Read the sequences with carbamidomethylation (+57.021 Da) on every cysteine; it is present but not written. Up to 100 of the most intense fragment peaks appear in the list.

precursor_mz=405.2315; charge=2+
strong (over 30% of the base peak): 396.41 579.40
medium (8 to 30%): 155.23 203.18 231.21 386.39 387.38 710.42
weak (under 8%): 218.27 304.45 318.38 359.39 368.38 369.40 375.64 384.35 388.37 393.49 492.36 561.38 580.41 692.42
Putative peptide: VMSVFVK
Estimated confidence: near certain
Modified residues: none; Elemental formula: C38H64N8O9S; Theoretical neutral mass: 808.4517 Da; Bonds covered: 3 of 6; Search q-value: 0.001; Protein: CheY (cheY, Q45052); Position in protein: 140-146; Taxon: Borreliella burgdorferi; Order not shown by the fragments: V4-K7
Fragment ions:
m/z 203.18: a2
m/z 231.21: b2
m/z 396.41: precursor-18(2+)
m/z 492.36: y4
m/z 579.40: y5
m/z 580.41: y5 M+1
m/z 710.42: y6

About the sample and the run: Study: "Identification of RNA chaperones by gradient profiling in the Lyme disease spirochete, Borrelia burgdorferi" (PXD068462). Biological source: Borreliella burgdorferi. Sample conditions: run type: fraction series; strain: B31-5A4; material: cell lysate; medium: BSK-II medium; extract: glycerol gradient 10-40% fraction; fraction: fraction 1. Peptides were produced with trypsin as the protease. Acquisition: CID on LTQ Orbitrap Velos. Fragments were measured at unit resolution, so match them within 0.5 m/z.